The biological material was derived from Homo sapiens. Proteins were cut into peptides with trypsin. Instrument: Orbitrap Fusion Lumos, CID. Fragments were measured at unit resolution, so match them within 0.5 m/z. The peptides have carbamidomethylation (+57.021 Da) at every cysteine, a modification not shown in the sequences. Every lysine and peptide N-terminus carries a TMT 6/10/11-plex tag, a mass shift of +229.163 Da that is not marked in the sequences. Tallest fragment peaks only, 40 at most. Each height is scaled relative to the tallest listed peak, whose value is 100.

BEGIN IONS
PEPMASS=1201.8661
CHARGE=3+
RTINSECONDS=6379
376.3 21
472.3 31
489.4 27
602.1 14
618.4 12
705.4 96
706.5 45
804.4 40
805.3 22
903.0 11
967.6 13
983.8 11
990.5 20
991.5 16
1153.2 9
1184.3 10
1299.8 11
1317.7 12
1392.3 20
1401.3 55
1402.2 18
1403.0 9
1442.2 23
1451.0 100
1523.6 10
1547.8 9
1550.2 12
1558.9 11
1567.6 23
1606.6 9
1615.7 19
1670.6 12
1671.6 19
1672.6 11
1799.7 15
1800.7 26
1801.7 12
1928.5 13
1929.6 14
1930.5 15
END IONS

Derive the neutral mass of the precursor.
Using (m/z − 1.00728) × 3, the mass is 3602.576 Da.

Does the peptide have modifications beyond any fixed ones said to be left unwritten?
Yes, the peptide carries phosphorylation on T10.

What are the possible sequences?
1. LEPGLDEEDT(+79.97)DFEEEDDNPDWVSELK, near certain

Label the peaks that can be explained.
[(376.3, "y(1)+"), (472.3, "b(2)+"), (489.4, "y(2)+"), (602.1, "y(8)++"), (618.4, "y(3)+"), (705.4, "y(4)+"), (706.5, "y(4)+ iso1"), (804.4, "y(5)+"), (805.3, "y(5)+ iso1"), (903.0, "y(13)++"), (967.6, "y(14)++"), (990.5, "y(6)+"), (991.5, "y(6)+ iso1"), (1401.3, "b(22)-H3PO4++"), (1523.6, "b(11)+"), (1670.6, "b(12)+"), (1799.7, "b(13)+")]